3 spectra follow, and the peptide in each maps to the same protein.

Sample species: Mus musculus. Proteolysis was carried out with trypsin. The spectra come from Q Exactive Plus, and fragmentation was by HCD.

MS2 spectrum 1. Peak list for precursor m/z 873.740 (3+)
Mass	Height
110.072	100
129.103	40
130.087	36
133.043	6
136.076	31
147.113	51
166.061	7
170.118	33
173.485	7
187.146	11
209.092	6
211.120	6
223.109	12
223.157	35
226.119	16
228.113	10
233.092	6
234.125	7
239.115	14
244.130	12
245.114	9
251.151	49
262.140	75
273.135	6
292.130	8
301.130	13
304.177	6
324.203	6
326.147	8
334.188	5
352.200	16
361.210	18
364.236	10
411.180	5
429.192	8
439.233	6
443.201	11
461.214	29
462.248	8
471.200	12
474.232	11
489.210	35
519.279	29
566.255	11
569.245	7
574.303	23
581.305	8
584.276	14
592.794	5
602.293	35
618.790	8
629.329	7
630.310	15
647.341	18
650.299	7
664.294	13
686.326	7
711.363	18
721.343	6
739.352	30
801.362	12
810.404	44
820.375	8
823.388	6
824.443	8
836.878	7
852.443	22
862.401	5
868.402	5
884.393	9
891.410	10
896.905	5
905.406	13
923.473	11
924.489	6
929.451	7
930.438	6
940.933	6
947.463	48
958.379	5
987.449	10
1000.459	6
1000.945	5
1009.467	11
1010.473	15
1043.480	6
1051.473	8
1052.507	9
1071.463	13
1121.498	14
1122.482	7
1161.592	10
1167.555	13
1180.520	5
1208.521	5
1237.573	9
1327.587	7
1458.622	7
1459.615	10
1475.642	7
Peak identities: 110.072 H immonium, 129.103 y1-18, 130.087 y1-17, 133.043 C(cam) immonium, 136.076 Y immonium, 147.113 y1, 211.120 internal-TH-28, 223.109 a2, 223.157 internal-HL-28, 233.092 b2-18, 239.115 internal-TH, 244.130 y2-18, 245.114 y2-17, 251.151 internal-HL, 262.140 y2, 273.135 internal-HY-28, 292.130 internal-YQ, 301.130 internal-HY, 324.203 internal-K(hib)H-28, 326.147 internal-STH, 352.200 internal-K(hib)H, 361.210 y3, 364.236 internal-LHL, 429.192 internal-HYQ, 439.233 internal-STHL, 461.214 a4, 471.200 b4-18, 474.232 y8^2, 489.210 b4, 519.279 y5, 574.303 a5, 581.305 y9^2, 584.276 b10^2, 602.293 b5, 629.329 y6-18, 630.310 y6-17, 647.341 y6, 664.294 b11^2, 711.363 a6, 721.343 b6-18, 739.352 b6, 810.404 y7, 824.443 a7, 836.878 b13^2, 852.443 b7, 884.393 y14^2, 896.905 b14-17^2, 905.406 b14^2, 923.473 b8, 929.451 y8-18, 930.438 y8-17, 940.933 y15^2, 947.463 y8, 1000.459 y16-18^2, 1000.945 y16-17^2, 1009.467 y16^2, 1052.507 b9, 1121.498 b18-17^2, 1161.592 y9, 1167.555 b10, 1327.587 b11, 1458.622 b12, 1459.615 b12+i
Interpretation: YSTHLHLAEDC(cam)MK(hib)HYQGTVDK, 90%

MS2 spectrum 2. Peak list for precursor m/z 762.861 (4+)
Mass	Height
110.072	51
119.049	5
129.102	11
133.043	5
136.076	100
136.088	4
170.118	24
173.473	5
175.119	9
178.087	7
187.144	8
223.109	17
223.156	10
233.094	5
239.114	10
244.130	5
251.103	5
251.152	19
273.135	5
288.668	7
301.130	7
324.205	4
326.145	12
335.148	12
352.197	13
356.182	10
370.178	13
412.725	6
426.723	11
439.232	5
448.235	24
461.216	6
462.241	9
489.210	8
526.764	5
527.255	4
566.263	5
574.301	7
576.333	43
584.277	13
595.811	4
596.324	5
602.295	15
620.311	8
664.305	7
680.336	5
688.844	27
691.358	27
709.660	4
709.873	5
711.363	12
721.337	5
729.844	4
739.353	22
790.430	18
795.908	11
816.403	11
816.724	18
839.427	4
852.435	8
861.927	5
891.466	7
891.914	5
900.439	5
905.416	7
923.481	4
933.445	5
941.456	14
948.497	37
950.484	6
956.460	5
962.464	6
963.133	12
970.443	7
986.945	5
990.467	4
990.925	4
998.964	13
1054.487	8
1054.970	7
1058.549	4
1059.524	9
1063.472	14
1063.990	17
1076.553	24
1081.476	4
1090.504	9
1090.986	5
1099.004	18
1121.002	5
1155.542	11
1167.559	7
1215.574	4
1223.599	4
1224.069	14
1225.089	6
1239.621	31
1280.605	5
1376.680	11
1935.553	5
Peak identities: 110.072 H immonium, 133.043 C(cam) immonium, 136.076 Y immonium, 175.119 y1, 223.109 a2, 223.156 internal-HL-28, 233.094 b2-18, 239.114 internal-TH, 244.130 internal-DK, 251.103 b2, 251.152 internal-HL, 273.135 internal-HY-28, 288.668 y4^2, 301.130 internal-HY, 324.205 internal-K(hib)H-28, 326.145 internal-STH, 335.148 y2, 352.197 internal-K(hib)H, 370.178 b6^2, 426.723 b7^2, 439.232 internal-STHL, 448.235 y3, 461.216 a4, 462.241 b8^2, 489.210 b4, 526.764 b9^2, 574.301 a5, 576.333 y4, 584.277 b10^2, 602.295 b5, 620.311 y10^2, 680.336 y11-17^2, 688.844 y11^2, 691.358 y5, 711.363 a6, 721.337 b6-18, 739.353 b6, 790.430 y6, 795.908 y12^2, 852.435 b7, 891.466 y7, 905.416 b14^2, 923.481 b8, 933.445 y22^3, 941.456 y14^2, 948.497 y8, 962.464 y23^3, 986.945 b15^2, 998.964 y15^2, 1054.487 y16-18^2, 1054.970 y16-17^2, 1058.549 y9-18, 1059.524 y9-17, 1063.472 y16^2, 1076.553 y9, 1099.004 y17^2, 1121.002 b18-18^2, 1155.542 y18^2, 1167.559 b10, 1215.574 y19-17^2, 1224.069 y19^2, 1239.621 y10, 1280.605 y20^2, 1376.680 y11
Interpretation: YSTHLHLAEDC(cam)MK(hib)HYQGTVDKLC(cam)R, 90%

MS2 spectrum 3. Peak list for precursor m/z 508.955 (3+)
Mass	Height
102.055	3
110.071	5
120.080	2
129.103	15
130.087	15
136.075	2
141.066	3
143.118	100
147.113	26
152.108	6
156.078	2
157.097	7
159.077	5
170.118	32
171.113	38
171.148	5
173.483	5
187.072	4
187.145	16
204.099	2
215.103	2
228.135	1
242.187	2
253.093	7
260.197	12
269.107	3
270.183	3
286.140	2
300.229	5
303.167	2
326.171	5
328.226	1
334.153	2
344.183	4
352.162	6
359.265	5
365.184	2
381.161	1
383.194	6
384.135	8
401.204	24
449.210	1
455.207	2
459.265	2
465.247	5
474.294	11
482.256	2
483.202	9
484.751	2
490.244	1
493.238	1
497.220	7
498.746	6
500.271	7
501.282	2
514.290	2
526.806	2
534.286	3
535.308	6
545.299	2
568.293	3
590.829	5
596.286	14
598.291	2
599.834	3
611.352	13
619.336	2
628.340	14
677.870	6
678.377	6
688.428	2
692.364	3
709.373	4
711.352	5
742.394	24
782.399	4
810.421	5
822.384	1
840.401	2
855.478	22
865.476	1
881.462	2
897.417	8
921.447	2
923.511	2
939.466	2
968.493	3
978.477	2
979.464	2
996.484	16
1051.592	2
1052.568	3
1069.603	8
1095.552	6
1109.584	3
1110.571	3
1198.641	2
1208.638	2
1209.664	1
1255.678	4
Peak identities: 102.055 E immonium, 110.071 H immonium, 129.103 y1-18, 130.087 y1-17, 143.118 a2, 147.113 y1, 157.097 internal-VG, 159.077 internal-GE-28, 171.113 b2, 187.072 internal-GE, 215.103 internal-DV, 242.187 a3, 253.093 internal-HD, 260.197 y2, 269.107 internal-MH, 270.183 b3, 286.140 internal-VGE, 300.229 internal-K(hib)I-28, 326.171 internal-EK(hib)-18, 328.226 internal-K(hib)I, 344.183 internal-EK(hib), 352.162 internal-HDV, 359.265 y3, 383.194 internal-GEK(hib)-18, 384.135 internal-MHD, 401.204 internal-GEK(hib), 459.265 internal-K(hib)IM, 465.247 internal-HDVI, 474.294 y4, 483.202 internal-MHDV, 497.220 internal-IMHD, 500.271 internal-VGEK(hib), 514.290 internal-GEK(hib)I, 535.308 y8^2, 590.829 y9-18^2, 599.834 y9^2, 611.352 y5, 619.336 y10-18^2, 628.340 y10^2, 677.870 y11^2, 678.377 y11^2+i, 742.394 y6, 855.478 y7, 1051.592 y8-18, 1069.603 y8, 1198.641 y9, 1255.678 y10
Interpretation: AVVGEK(hib)IMHDVIK, 90%

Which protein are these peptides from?
Syntaxin-binding protein 1 (Stxbp1, O08599).

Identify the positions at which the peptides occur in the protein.
AVVGEKIMHDVIK (8-20), YSTHLHLAEDCMKHYQGTVDK (344-364), YSTHLHLAEDCMKHYQGTVDKLCR (344-367).

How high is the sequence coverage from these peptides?
They cover 6% of the protein, 37 of its 594 residues.